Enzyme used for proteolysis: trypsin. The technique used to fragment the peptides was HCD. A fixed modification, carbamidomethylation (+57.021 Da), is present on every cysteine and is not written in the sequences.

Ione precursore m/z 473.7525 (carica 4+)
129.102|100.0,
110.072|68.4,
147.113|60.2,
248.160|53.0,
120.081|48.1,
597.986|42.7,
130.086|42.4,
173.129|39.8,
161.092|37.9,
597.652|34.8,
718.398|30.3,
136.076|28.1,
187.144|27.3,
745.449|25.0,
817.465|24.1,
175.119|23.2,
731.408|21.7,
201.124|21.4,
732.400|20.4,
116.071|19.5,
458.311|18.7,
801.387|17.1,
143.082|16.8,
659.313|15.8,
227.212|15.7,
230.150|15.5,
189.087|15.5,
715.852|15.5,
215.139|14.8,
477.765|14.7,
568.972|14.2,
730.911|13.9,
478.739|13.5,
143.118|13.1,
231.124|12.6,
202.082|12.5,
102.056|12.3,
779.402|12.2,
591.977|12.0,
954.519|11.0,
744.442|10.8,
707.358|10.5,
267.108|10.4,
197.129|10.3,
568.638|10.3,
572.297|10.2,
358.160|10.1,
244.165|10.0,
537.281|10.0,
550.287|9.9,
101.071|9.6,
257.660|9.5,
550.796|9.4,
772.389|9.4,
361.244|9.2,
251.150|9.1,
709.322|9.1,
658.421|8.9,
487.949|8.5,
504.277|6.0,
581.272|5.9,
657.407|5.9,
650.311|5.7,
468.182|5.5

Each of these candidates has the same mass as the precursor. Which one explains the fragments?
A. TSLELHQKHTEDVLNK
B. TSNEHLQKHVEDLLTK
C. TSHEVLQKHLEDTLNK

The answer is B. Matched b and y ion counts: 5 for A, 11 for B and 4 for C.

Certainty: 0.99
Assignments:
147.113: y1+
248.160: y2+
361.244: y3+
718.398: y6+
817.465: y7+
954.519: y8+
477.765: y8++
730.911: y12++
568.638: y14+++
597.652: y15+++
189.087: b2+
129.102: y1-H2O+
130.086: y1-NH3+
230.150: y2-H2O+
116.071: y2-NH3++
161.092: a2+
358.160: int. EDL
468.182: int. SNEH
101.071: Q immonium
102.056: E immonium
110.072: H immonium
568.972: y14+++ 13C
597.986: y15+++ 13C
731.408: y12++ 13C